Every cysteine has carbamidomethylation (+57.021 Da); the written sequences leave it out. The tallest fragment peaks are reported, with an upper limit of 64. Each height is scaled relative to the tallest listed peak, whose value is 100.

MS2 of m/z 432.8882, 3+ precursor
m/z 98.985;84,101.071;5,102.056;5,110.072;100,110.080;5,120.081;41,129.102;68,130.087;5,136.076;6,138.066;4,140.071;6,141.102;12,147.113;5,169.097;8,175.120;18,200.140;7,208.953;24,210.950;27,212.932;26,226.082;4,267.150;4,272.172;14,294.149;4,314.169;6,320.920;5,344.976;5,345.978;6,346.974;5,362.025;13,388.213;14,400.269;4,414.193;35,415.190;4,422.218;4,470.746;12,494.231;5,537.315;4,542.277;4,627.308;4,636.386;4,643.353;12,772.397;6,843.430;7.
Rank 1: QDLPAENEKPR
Certainty: 90%
PTMs: none
Intensity explained: 15%
Backbone bonds with an ion: 7 of 10
From protein: Uncharacterized protein (DPMN_113168, A0A9D4KHY8)
Residues: 188-198
Species: Dreissena polymorpha
Precursor neutral mass: 1295.643 Da
Fragment matches: 175.120 y1, 272.172 y2, 400.269 y3, 643.353 y5, 772.397 y6, 843.430 y7, 422.218 y7++, 470.746 y8++, 314.169 y8+++, 226.082 b2-H2O, 101.071 a1, 102.056 Imm-E

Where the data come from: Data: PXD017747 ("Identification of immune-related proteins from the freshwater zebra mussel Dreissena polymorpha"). Source species: Dreissena polymorpha. Enzyme used for proteolysis: trypsin. Acquisition was done on Q Exactive HF.